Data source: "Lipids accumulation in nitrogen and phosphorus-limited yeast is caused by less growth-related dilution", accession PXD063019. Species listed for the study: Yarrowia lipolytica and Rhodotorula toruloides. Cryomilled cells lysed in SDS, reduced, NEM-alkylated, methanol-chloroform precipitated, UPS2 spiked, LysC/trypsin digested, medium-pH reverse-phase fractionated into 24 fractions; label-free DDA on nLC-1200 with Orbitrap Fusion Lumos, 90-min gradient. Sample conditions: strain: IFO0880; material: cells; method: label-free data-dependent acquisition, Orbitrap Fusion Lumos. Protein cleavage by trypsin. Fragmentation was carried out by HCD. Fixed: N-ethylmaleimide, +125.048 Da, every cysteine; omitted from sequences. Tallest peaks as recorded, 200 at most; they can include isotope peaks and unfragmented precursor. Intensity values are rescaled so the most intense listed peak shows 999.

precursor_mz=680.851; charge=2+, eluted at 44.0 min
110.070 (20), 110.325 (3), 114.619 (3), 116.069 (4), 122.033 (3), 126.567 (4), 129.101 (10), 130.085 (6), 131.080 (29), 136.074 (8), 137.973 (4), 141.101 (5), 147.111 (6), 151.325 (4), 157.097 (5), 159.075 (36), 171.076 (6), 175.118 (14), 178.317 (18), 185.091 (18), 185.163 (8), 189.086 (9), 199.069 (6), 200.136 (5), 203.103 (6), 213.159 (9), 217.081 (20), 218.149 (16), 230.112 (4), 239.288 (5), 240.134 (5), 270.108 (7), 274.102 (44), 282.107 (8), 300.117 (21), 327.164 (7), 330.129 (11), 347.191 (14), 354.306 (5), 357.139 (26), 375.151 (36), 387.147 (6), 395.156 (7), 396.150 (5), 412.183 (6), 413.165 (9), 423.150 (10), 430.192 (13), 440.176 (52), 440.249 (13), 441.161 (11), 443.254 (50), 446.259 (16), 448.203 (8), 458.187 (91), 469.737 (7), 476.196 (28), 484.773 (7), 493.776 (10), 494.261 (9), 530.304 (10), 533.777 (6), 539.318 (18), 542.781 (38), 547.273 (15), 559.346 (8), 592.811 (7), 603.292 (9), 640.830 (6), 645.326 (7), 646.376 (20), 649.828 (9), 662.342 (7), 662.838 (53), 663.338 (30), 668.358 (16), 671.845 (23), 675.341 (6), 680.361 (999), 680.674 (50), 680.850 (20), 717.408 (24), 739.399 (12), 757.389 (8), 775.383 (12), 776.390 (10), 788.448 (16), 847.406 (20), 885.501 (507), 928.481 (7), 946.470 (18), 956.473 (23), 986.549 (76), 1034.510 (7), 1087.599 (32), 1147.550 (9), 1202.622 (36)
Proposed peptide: SADTTPAASLVEAK
Chance of being right: 0.99
Other possibilities: none close
Molecular formula: C57H97N15O23
Calculated monoisotopic mass: 1359.6882 Da
Intensity explained: 44%
Backbone bonds with an ion: 12 of 13
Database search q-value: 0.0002
Observed mass: 1359.687 Da
Order taken from the database: S1-A2
Fragment annotation:
* 147.111 = y1
* 218.149 = y2
* 347.191 = y3
* 446.259 = y4
* 559.346 = y5
* 646.376 = y6
* 717.408 = y7
* 788.448 = y8
* 885.501 = y9
* 443.254 = y9++
* 986.549 = y10
* 493.776 = y10++
* 1087.599 = y11
* 1202.622 = y12
* 159.075 = b2
* 274.102 = b3
* 375.151 = b4
* 476.196 = b5
* 129.101 = y1-H2O
* 130.085 = y1-NH3
* 484.773 = y10-H2O++
* 592.811 = y12-H2O++
* 357.139 = b4-H2O
* 458.187 = b5-H2O
* 131.080 = a2
* 448.203 = a5
* 671.845 = p-H2O++
* 680.850 = p++
* 185.091 = int. TT-H2O
* 185.163 = int. LV-CO
* 189.086 = int. DT-CO
* 199.069 = int. DT-H2O
* 203.103 = int. TT
* 213.159 = int. LV
* 217.081 = int. DT
* 230.112 = int. AAS
* 240.134 = int. PAA
* 327.164 = int. PAAS
* 440.249 = int. PAASL
* 539.318 = int. PAASLV